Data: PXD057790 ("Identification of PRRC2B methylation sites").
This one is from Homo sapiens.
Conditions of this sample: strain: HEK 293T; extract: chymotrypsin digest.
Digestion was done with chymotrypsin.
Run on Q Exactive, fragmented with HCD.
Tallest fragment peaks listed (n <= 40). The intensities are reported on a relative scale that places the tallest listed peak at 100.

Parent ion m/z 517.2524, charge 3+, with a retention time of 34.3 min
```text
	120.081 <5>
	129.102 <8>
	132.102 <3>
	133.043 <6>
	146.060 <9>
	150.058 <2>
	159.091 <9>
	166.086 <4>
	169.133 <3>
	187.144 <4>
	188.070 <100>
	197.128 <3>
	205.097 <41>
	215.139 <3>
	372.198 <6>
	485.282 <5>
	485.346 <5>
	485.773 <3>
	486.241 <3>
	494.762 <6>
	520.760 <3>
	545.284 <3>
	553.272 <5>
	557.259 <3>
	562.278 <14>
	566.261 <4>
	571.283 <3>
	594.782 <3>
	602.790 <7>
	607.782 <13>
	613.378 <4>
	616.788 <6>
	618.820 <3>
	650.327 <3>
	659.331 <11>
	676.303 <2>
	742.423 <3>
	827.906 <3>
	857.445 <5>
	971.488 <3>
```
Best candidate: NTRLKEDGGC[Carbamidomethyl]TIW (99%)
PTMs: carbamidomethylation on C10
Molecular formula: C65H104N20O22S
Calculated monoisotopic mass: 1548.7355 Da
Taxon: Homo sapiens
Order not fixed by the main ion series: N1-R3
Labelled peaks:
133.043	immonium C(cam)
159.091	immonium W
205.097	y1
372.198	b3
485.282	b4
557.259	b10-H2O 2+
566.261	b10 2+
607.782	b11-H2O 2+
613.378	b5
616.788	b11 2+
742.423	b6
857.445	b7
971.488	b9